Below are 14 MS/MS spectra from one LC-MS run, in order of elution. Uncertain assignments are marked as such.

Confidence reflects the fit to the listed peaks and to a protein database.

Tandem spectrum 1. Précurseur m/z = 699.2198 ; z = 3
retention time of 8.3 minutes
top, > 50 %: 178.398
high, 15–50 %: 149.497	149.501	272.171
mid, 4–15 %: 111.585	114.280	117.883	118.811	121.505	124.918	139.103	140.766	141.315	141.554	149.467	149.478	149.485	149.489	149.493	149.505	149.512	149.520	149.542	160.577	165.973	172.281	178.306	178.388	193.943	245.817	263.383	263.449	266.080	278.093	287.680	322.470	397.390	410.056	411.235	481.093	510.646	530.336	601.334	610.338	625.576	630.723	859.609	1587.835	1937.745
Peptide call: no confident match
Observed mass: 2094.638 Da

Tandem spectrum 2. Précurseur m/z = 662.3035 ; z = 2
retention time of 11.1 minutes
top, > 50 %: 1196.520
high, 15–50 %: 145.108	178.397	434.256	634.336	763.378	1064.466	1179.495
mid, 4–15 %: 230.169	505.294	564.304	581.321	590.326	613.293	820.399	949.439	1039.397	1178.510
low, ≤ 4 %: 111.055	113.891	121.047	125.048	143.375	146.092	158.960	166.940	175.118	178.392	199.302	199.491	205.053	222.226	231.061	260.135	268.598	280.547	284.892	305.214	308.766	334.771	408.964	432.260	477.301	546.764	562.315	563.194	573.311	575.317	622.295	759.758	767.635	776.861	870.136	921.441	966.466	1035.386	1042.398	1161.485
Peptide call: no reliable match
Observed mass: 1322.592 Da

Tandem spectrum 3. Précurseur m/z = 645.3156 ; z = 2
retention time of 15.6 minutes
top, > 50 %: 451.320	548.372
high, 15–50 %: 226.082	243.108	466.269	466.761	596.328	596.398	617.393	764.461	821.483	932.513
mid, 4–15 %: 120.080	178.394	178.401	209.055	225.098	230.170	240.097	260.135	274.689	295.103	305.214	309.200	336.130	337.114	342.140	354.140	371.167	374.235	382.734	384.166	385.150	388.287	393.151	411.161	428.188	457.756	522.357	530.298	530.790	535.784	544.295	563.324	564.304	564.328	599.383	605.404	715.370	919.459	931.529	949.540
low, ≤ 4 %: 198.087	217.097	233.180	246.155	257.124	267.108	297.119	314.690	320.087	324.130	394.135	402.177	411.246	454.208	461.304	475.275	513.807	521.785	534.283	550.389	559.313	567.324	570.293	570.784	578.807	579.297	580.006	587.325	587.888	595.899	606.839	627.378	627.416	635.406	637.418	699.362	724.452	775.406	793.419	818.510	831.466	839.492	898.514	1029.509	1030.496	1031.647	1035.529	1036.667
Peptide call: unidentified
Observed mass: 1288.617 Da

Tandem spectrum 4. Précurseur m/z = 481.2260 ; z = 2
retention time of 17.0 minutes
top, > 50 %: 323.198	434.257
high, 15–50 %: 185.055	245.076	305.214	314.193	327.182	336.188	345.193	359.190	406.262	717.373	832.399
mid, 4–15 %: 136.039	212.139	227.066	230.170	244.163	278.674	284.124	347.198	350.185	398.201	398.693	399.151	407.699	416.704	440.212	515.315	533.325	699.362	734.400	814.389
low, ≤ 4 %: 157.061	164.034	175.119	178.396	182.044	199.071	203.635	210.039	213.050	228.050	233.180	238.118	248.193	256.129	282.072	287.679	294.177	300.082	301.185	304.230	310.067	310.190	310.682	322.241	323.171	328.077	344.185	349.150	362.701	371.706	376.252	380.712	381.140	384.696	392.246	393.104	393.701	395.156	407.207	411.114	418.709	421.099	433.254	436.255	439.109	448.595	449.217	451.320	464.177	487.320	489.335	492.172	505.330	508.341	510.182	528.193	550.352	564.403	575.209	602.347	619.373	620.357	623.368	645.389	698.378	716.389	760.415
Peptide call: not identified
Observed mass: 960.437 Da

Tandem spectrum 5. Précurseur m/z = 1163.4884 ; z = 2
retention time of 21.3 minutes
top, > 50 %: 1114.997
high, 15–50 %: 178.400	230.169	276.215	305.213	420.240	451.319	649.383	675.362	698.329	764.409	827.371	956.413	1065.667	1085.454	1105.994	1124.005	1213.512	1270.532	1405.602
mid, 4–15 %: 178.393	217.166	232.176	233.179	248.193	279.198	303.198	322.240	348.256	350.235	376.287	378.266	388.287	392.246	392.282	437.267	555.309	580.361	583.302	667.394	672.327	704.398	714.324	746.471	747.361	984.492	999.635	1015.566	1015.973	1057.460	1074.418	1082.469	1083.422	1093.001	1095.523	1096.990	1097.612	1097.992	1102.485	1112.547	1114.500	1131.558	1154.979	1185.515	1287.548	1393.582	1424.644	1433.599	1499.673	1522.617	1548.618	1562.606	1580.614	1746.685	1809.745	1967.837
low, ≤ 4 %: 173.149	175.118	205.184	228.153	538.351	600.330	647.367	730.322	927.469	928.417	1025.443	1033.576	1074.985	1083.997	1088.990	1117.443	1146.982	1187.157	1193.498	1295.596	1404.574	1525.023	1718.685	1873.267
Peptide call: none found
Observed mass: 2324.962 Da

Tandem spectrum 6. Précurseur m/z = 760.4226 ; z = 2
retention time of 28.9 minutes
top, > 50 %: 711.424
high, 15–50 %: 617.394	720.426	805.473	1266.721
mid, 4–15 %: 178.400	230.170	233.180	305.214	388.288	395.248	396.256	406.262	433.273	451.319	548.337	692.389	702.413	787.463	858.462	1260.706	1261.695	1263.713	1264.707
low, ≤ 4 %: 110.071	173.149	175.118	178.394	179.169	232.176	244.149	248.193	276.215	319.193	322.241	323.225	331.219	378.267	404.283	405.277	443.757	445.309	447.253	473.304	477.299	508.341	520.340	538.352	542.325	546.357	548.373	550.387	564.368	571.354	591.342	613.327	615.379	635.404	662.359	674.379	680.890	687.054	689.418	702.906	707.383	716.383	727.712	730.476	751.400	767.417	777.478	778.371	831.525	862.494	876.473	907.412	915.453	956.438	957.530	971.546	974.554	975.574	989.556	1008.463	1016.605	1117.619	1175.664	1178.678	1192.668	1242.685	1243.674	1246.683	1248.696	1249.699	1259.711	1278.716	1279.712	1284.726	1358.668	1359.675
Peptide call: (tmtpro)-TANTLPS(ph)K(tmtpro) - fairly high, 95%
Error: +0.2 ppm
Backbone bonds with an ion: 6 of 7
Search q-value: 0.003
Species: Homo sapiens
Observed mass: 1518.831 Da
Marked peaks: 451.32: y1; 406.26: b1; 477.30: b2; 591.34: b3; 692.39: b4; 805.47: b5; 520.34: y2-H3PO4; 617.39: y3-H3PO4; 730.48: y4-H3PO4; 831.53: y5-H3PO4; 1016.61: y7-H3PO4; 674.38: b4-H2O; 787.46: b5-H2O; 971.55: b7-H3PO4; 378.27: a1; 777.48: a5; 305.21: intact tag

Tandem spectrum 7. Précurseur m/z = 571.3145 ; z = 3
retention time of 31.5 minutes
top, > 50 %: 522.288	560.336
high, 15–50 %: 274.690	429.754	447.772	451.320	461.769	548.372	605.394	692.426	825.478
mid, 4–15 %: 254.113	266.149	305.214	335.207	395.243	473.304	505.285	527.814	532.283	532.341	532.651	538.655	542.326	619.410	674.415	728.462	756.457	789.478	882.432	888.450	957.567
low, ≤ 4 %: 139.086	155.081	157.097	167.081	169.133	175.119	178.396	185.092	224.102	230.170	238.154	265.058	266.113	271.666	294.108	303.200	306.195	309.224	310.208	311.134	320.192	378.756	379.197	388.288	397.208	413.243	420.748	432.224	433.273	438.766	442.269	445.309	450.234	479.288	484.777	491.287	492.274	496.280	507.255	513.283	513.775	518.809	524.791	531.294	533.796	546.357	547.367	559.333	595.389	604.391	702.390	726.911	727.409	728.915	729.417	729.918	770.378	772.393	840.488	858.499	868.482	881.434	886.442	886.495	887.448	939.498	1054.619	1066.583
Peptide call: (tmtpro)-PASPVS(ph)PSGPK(tmtpro) - fairly high, 90%
Error: +0.8 ppm
Backbone bonds with an ion: 8 of 10
Observed mass: 1710.922 Da
Marked peaks: 451.32: y1; 548.37: y2; 274.69: y2 2+; 605.39: y3; 303.20: y3 2+; 692.43: y4; 789.48: y5; 395.24: y5 2+; 473.30: b2; 560.34: b3; 756.46: b5; 674.42: y4-H2O; 858.50: y6-H3PO4; 429.75: y6-H3PO4 2+; 957.57: y7-H3PO4; 479.29: y7-H3PO4 2+; 1054.62: y8-H3PO4; 527.81: y8-H3PO4 2+; 542.33: b3-H2O; 825.48: b6-H3PO4; 1066.58: b9-H3PO4; 445.31: a2; 532.34: a3; 728.46: a5; 538.66: prec-H3PO4 3+; 155.08: int GP; 157.10: int SP-CO; 167.08: int SP-H2O; 185.09: int SP; 265.06: int S(ph)P; 305.21: intact tag

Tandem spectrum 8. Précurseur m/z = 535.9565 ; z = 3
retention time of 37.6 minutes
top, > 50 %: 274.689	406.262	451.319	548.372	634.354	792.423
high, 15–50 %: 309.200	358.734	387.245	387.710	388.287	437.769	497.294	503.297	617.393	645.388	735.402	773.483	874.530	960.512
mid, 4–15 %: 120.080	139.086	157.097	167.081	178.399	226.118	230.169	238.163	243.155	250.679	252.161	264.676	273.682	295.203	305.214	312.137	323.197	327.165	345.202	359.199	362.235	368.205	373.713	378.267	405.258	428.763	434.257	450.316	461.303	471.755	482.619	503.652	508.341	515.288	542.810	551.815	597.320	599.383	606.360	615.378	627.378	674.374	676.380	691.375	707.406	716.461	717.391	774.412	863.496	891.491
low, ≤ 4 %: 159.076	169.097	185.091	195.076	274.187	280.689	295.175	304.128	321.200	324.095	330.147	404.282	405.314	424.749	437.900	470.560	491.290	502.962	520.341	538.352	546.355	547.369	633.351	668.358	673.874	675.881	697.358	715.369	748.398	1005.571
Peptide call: not identified
Observed mass: 1604.848 Da

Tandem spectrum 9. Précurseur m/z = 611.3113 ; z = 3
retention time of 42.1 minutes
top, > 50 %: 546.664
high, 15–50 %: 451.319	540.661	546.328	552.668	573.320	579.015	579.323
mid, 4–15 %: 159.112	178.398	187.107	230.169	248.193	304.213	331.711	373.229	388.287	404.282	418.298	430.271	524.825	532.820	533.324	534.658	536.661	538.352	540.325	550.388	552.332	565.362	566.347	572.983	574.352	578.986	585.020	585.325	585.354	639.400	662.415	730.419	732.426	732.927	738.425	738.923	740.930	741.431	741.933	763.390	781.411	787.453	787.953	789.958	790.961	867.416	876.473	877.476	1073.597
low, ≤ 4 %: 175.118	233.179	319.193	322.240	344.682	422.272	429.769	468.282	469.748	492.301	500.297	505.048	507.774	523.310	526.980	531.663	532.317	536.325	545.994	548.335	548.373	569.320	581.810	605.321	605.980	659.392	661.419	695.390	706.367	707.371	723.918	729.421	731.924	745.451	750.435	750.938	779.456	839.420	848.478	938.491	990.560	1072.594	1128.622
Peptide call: unassigned
Observed mass: 1830.912 Da

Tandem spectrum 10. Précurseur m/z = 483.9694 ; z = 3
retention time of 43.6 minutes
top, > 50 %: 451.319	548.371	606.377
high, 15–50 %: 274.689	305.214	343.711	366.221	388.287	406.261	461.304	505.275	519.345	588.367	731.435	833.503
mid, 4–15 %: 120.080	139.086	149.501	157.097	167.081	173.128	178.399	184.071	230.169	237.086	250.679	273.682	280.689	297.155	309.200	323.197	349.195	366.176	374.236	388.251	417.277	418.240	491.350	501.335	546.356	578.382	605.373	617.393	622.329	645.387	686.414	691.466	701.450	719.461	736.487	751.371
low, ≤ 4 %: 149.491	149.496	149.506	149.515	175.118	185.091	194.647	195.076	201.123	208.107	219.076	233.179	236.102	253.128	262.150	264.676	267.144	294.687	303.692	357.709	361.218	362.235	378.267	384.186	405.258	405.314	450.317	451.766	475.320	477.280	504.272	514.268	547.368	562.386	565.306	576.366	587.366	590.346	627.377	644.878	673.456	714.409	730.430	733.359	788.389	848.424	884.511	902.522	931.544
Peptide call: (tmtpro)-GLAALDGPK(tmtpro) - medium, 65%
Observed mass: 1448.886 Da
Marked peaks: 451.32: y1; 548.37: y2; 274.69: y2 2+; 833.50: y5; 362.24: b1; 475.32: b2; 546.36: b3; 617.39: b4; 902.52: b7; 588.37: y3-NH3; 294.69: y3-NH3 2+; 884.51: b7-H2O; 305.21: intact tag

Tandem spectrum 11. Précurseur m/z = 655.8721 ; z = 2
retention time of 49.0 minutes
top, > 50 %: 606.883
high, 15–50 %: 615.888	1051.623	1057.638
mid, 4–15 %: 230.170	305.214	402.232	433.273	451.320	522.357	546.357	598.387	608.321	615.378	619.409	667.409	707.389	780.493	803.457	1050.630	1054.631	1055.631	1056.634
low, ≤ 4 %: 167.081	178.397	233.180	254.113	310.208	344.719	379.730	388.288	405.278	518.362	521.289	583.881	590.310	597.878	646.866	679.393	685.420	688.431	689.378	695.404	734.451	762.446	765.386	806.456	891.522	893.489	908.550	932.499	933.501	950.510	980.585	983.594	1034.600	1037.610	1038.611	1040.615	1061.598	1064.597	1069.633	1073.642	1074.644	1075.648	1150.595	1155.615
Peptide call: no peptide assigned
Observed mass: 1309.730 Da

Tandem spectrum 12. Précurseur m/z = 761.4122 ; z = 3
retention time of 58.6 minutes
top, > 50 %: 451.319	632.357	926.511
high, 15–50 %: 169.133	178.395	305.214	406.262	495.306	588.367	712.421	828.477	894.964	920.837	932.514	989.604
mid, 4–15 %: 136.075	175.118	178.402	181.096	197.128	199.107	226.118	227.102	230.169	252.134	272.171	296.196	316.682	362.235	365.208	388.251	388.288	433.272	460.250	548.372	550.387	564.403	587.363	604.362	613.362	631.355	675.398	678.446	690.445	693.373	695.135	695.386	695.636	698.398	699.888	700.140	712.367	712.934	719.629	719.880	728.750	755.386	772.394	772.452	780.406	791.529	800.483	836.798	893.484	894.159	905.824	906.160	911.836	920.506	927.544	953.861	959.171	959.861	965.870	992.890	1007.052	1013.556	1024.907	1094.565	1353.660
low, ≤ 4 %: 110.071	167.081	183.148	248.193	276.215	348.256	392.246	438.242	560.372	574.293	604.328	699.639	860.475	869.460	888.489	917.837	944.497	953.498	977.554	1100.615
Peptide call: no reliable match
Observed mass: 2281.215 Da

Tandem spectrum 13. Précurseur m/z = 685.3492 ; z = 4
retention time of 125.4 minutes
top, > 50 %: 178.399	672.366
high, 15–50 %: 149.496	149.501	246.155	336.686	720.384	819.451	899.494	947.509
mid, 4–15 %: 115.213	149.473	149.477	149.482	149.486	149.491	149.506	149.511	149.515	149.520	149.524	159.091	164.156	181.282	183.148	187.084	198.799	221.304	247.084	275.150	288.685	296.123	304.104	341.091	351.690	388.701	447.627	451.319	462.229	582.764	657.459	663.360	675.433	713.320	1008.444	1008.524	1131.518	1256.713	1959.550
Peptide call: (tmtpro)-AEGTGVQLLT(ph)PDSWNIPLTDAR - medium, 70%; (tmtpro)-AEGTGVQLLTPDS(ph)WNIPLTDAR - very low, 20%
Species: Homo sapiens
Observed mass: 2737.368 Da
Marked peaks, taking the likeliest candidate: 246.16: y2; 462.23: y4; 672.37: y6; 336.69: y6 2+; 899.49: y8; 663.36: b4; 720.38: b5; 819.45: b6; 947.51: b7; 1256.71: b10-H3PO4; 713.32: int PDSWNI; 159.09: imm(W)

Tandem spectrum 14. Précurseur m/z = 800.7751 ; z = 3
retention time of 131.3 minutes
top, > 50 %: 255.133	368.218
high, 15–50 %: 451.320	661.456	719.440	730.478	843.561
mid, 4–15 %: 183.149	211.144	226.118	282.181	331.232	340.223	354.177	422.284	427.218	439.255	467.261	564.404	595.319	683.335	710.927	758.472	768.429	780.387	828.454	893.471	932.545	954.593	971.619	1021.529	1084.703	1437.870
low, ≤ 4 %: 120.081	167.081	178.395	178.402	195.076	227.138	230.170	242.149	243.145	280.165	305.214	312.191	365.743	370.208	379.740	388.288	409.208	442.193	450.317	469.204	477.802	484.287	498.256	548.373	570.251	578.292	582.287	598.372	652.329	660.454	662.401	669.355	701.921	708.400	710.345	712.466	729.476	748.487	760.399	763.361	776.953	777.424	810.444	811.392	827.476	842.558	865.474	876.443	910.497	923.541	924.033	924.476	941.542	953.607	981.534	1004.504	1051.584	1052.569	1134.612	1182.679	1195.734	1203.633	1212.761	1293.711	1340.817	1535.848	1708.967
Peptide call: no confident match
Observed mass: 2399.303 Da

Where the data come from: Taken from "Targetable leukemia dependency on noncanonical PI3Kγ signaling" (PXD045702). Sample origin: Homo sapiens. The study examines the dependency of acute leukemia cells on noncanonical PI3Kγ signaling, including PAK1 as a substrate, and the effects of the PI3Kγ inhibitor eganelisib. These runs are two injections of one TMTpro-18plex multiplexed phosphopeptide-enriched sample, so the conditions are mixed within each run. Sample details: extract: phosphopeptide enrichment (Fe-NTA). Digest: trypsin. Spectra from Orbitrap Fusion Lumos, fragmentation method HCD.